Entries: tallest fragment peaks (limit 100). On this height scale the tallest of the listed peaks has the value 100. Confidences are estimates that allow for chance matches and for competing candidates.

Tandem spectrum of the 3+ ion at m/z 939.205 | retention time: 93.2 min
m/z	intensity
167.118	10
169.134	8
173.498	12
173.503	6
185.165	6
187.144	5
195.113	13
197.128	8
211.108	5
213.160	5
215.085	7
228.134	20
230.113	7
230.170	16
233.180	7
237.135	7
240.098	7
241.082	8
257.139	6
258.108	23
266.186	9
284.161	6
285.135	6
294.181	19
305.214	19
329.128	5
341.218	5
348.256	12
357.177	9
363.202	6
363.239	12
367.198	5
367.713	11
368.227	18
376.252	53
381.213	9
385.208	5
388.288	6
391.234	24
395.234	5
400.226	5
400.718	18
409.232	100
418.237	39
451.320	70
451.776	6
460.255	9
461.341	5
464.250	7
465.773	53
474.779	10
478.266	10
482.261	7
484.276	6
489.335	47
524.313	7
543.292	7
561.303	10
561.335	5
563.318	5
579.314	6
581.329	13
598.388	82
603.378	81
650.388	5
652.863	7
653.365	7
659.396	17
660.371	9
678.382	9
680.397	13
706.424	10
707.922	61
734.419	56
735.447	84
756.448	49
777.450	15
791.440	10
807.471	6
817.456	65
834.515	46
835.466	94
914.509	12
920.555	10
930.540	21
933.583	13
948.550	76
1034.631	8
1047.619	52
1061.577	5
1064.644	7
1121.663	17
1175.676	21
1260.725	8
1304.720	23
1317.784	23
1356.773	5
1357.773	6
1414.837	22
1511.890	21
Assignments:
451.320: y1 +K[TMTpro]
598.388: y2 +F
735.447: y3 +H
368.227: y3++
834.515: y4 +V
933.583: y5 +V
1034.631: y6 +T
1121.663: y7 +S
561.335: y7++
1317.784: y9 +PV
659.396: y9++
1414.837: y10 +P
707.922: y10++
1511.890: y11 +P
756.448: y11++
376.252: b1 +[TMTpro]-A
489.335: b2 +L
603.378: b3 +N
734.419: b4 +M
835.466: b5 +T
948.550: b6 +L
1047.619: b7 +V
1175.676: b8 +Q
1304.720: b9 +E
650.388: y9-H2O++
817.456: b5-H2O
930.540: b6-H2O
348.256: a1
461.341: a2
706.424: a4
807.471: a5
920.555: a6
167.118: internal-PP-CO
169.134: internal-PV-CO
185.165: internal-LV-CO
195.113: internal-PP
197.128: internal-PV
213.160: internal-LV
228.134: internal-LN
230.113: internal-QE-CO
237.135: internal-VH
240.098: internal-QE-H2O
257.139: internal-HF-CO
258.108: internal-QE
284.161: internal-PVS
285.135: internal-HF
294.181: internal-PPV
341.218: internal-LVQ
357.177: internal-VQE
381.213: internal-PPVS
385.208: internal-PVST
391.234: internal-PPPV
478.266: internal-PPPVS
482.261: internal-PPVST
484.276: internal-PVSTV
579.314: internal-PPPVST
581.329: internal-PPVSTV
305.214: tag ion
Top hit: [TMTpro]-ALNMTLVQEPPPVSTVVHFK[TMTpro] (confident, 99%)
Mods: a TMTpro tag on the N-terminus and a TMTpro tag on K20
Theoretical neutral mass: 2814.5963 Da
Matched intensity: 74%
Backbone bonds with an ion: 18 of 19
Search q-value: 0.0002
From protein: Tensin 3 (Tns3, A0A8I6A502)
Organism: Rattus norvegicus

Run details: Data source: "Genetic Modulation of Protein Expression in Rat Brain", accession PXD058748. Source species: Rattus norvegicus. Enzyme used for proteolysis: trypsin. Mass spectrometer Orbitrap Fusion, fragmentation HCD.